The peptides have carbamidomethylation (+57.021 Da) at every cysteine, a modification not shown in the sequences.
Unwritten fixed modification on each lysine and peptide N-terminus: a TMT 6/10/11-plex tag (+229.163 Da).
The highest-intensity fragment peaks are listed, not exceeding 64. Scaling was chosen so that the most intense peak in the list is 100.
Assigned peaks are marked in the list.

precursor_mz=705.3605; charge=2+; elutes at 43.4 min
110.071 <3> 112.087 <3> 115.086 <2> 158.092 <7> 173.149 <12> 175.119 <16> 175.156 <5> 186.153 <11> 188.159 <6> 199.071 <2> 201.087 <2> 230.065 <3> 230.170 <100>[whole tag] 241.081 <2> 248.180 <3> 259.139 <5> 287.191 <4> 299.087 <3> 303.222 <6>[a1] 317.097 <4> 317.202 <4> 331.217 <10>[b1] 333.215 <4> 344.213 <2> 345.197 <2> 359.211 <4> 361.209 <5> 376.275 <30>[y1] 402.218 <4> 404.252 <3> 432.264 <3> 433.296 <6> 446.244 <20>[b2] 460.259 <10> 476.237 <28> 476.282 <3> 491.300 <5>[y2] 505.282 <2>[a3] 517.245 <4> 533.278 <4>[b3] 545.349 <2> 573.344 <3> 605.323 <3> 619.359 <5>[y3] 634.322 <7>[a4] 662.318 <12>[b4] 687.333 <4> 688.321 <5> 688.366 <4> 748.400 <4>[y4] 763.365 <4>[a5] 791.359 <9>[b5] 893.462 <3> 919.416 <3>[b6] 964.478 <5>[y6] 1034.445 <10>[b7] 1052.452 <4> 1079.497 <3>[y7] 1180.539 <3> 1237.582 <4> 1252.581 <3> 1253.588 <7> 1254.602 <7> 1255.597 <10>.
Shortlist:
1. TDSEEQDK (very high)
Chemical formula: C52[13C]8H98N12[15N]2O24
Precursor error: -1.6 ppm
Share of listed intensity explained: 50%
Backbone bonds with an ion: 7 of 7
Protein's organism: Homo sapiens
Measured neutral mass: 1408.706 Da
Stretches of unproven order: none

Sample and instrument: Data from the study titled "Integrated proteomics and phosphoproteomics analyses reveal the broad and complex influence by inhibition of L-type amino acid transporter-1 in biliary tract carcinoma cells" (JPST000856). The sample is from Homo sapiens. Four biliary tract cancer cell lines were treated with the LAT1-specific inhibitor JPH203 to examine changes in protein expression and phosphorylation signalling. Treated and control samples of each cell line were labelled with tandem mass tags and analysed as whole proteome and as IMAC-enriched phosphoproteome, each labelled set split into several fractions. Sample conditions: strain: KKU-055; material: biliary tract cancer cells; extract: whole proteome. Protease for the digest: trypsin. Instrument for these spectra: Q Exactive.